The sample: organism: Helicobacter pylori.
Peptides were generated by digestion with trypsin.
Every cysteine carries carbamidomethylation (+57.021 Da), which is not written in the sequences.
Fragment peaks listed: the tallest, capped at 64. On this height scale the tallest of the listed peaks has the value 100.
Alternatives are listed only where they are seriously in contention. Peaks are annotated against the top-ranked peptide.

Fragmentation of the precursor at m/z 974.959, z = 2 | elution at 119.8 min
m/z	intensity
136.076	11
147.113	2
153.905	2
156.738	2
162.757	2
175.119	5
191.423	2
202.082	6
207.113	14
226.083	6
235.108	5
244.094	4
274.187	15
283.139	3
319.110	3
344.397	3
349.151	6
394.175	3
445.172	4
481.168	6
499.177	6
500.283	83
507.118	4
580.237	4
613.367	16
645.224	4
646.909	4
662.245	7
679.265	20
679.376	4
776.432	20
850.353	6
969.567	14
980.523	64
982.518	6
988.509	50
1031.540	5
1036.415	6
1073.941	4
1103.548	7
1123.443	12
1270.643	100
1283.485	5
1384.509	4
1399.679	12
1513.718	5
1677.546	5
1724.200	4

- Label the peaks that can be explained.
  175.12 -> y1 | 274.19 -> y2 | 500.28 -> y4 | 613.37 -> y5 | 776.43 -> y6 | 988.51 -> y8 | 1270.64 -> y11 | 1399.68 -> y12 | 1513.72 -> y13 | 235.11 -> b2 | 349.15 -> b3 | 679.27 -> b6 | 662.25 -> b6-NH3 | 207.11 -> a2 | 202.08 -> internal-NS | 226.08 -> internal-NE-H2O | 244.09 -> internal-NE | 283.14 -> internal-PAN | 136.08 -> imm(Y)

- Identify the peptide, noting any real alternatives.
  AYNSNEPANPDYIPEVR (very high)

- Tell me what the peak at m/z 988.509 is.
  m/z 988.509 is due to y8, that is, the last 8 residues (PDYIPEVR), charge 1+.